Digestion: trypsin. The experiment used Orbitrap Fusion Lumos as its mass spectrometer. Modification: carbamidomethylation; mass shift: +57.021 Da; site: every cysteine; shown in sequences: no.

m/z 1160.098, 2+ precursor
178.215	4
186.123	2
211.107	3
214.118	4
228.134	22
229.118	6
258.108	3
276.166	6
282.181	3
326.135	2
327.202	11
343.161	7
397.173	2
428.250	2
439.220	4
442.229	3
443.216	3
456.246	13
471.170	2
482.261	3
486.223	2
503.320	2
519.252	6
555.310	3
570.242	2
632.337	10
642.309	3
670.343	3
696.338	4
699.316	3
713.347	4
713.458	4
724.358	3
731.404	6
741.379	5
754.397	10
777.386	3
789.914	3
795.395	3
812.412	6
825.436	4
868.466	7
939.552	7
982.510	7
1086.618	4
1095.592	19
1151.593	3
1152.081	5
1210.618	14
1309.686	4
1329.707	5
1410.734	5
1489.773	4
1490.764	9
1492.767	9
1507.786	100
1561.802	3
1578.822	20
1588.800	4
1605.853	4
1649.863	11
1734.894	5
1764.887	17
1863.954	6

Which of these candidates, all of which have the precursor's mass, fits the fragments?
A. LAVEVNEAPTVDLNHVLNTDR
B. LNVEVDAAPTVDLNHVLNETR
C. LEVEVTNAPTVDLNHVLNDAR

Answer B: LNVEVDAAPTVDLNHVLNETR. Matched b and y ion counts: 0 for A, 26 for B and 0 for C.

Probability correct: 99%
Peak identities: int(NV-CO) (186.12), b2-NH3 (211.11), int(NV) (214.12), b2 (228.13), int(VE) (229.12), y2 (276.17), b3 (327.20), int(NVE) (343.16), a4 (428.25), b4-NH3 (439.22), int(NVEV) (442.23), int(VEVD) (443.22), b4 (456.25), y4 (519.25), b5 (555.31), y5 (632.34), b6 (670.34), b7-NH3 (724.36), y6 (731.40), b7 (741.38), y13++ (754.40), y14++ (789.91), b8-NH3 (795.40), b8 (812.41), y15++ (825.44), y7 (868.47), y8 (982.51), y9 (1095.59), prec-NH3++ (1151.59), y10 (1210.62), y11 (1309.69), y12 (1410.73), y13-H2O (1489.77), y13-NH3 (1490.76), y13 (1507.79), y14-NH3 (1561.80), y14 (1578.82), b15 (1588.80), y15 (1649.86), y16 (1764.89), y17 (1863.95)
Another precursor seems to contribute: QETEVELYNEFPEPIKLDK (2+, m/z 1161.08): b2 (258.11), y4 (503.32), y6 (713.46), y8 (939.55), y9 (1086.62), y11 (1329.71), y12 (1492.77), y13 (1605.85), y14 (1734.89)